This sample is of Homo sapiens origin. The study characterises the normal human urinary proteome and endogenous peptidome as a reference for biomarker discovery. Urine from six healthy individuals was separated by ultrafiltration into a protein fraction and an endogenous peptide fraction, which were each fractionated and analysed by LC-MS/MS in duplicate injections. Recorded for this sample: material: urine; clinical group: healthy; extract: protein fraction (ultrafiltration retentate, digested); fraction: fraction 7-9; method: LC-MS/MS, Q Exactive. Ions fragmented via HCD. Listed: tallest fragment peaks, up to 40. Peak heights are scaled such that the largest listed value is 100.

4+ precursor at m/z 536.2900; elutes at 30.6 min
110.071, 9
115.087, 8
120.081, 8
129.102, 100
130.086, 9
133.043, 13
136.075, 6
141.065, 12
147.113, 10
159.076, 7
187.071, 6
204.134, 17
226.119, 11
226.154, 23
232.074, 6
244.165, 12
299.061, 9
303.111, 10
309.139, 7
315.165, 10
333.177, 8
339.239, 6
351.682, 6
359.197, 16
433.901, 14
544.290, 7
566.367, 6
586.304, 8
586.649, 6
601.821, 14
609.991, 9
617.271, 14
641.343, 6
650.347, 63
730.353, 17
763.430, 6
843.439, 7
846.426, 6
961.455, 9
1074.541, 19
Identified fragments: 147.113 = y1 | 204.134 = y2 | 333.177 = y3 | 359.197 = y6^2+ | 846.426 = y7 | 961.455 = y8 | 1074.541 = y9 | 601.821 = y10^2+ | 650.347 = y11^2+ | 433.901 = y11^3+ | 763.430 = y13^2+ | 609.991 = y16^3+ | 187.071 = b2 | 315.165 = b3 | 617.271 = b6 | 309.139 = b6^2+ | 730.353 = b7 | 843.439 = b8 | 129.102 = y1-18 | 130.086 = y1-17 | 641.343 = y11-18^2+ | 159.076 = a2 | 226.154 = int. PK | 232.074 = int. AC[Carbamidomethyl] | 303.111 = int. AAC[Carbamidomethyl] | 339.239 = int. LPK | 133.043 = immonium C(cam)
Assignment: ADKAAC[Carbamidomethyl]LLPKLDELRDEGK
ID confidence: 90%
Error: +7.4 ppm; Backbone bonds with an ion: 13 of 18; Residues whose order the peaks leave open: A1-D2, A4-C6, L14-D16